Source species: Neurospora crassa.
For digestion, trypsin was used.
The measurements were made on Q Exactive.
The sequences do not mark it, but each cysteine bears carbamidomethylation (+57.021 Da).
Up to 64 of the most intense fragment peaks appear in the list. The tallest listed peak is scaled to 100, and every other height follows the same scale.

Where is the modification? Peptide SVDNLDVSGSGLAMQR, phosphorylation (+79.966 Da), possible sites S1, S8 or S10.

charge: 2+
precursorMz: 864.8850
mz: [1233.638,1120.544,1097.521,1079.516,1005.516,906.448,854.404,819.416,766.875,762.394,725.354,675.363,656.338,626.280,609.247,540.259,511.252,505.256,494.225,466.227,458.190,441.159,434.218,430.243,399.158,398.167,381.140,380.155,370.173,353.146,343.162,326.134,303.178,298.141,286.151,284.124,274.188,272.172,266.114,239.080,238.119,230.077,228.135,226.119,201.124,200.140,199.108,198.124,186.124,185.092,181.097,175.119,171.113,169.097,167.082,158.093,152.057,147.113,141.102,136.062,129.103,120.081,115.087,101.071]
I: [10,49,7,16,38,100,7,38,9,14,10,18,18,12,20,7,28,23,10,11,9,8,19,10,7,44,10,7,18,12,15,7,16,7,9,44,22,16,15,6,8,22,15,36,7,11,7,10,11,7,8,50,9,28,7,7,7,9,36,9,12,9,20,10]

Result: site S1, S[Phospho]VDNLDVSGSGLAMQR. The fragment evidence, y9 at 906.448, y10 at 1005.516 and y11 at 1120.544, agrees with S1 but not with S8. A modification at S1 accounts for y8 at 819.416, y9 at 906.448 and y11 at 1120.544, whereas one at S10 does not.

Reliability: 99%
Labelled peaks: 101.071 immonium Q | 158.093 y1-17 | 169.097 b2-98 | 171.113 int. GL | 175.119 y1 | 200.140 int. NL-28 | 228.135 int. NL | 230.077 int. DN | 239.080 a2 | 284.124 b3-98 | 286.151 y2-17 | 303.178 y2 | 343.162 int. DNL | 398.167 b4-98 | 434.218 y3 | 458.190 int. DNLD | 505.256 y4 | 511.252 b5-98 | 626.280 b6-98 | 675.363 y6 | 725.354 b7-98 | 762.394 y7 | 819.416 y8 | 906.448 y9 | 1005.516 y10 | 1120.544 y11 | 1233.638 y12